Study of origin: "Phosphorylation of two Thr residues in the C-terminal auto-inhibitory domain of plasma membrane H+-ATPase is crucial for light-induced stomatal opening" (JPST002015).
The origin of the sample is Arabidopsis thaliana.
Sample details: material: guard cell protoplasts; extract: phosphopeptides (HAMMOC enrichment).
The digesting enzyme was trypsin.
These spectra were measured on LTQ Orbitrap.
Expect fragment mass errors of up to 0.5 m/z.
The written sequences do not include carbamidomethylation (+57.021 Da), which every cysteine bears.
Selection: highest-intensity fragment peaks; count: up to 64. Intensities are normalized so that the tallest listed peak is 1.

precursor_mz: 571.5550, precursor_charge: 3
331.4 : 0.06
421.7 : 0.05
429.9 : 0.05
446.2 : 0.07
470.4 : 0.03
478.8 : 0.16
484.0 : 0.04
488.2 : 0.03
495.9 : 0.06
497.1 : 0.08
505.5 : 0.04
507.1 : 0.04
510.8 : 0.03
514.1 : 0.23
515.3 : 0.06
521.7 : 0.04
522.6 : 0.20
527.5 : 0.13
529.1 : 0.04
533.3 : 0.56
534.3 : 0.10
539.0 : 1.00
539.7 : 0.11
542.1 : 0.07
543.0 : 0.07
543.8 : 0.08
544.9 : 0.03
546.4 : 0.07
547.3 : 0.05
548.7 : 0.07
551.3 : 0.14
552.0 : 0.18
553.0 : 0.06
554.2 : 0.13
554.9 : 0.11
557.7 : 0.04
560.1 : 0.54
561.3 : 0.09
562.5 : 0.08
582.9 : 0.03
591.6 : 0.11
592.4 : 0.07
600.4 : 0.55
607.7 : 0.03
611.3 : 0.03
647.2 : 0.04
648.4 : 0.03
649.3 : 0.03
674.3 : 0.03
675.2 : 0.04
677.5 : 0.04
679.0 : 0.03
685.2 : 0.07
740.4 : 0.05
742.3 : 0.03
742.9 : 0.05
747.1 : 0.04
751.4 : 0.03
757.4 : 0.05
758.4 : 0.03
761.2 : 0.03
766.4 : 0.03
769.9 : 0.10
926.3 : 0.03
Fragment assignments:
* 446.2 = y4
* 675.2 = y6
* 478.8 = y8++
* 600.4 = y11++
* 514.1 = b5
* 757.4 = b8
* 769.9 = b15++
* 551.3 = y11-H3PO4++
* 554.2 = b6-NH3
* 539.0 = prec-H3PO4+++
Best candidate: NDNGIGGENS[Phospho]NDDGVR, 99%
Modifications: phosphorylation on S10
Elemental formula: C61H98N23O33P
Calculated mass: 1711.6435 Da
Explained intensity: 37%
Cleavages seen: 5 of 15
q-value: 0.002
Residues whose order the peaks leave open: N1-I5, G6-E8, N9-S10, N11-D12, D13-V15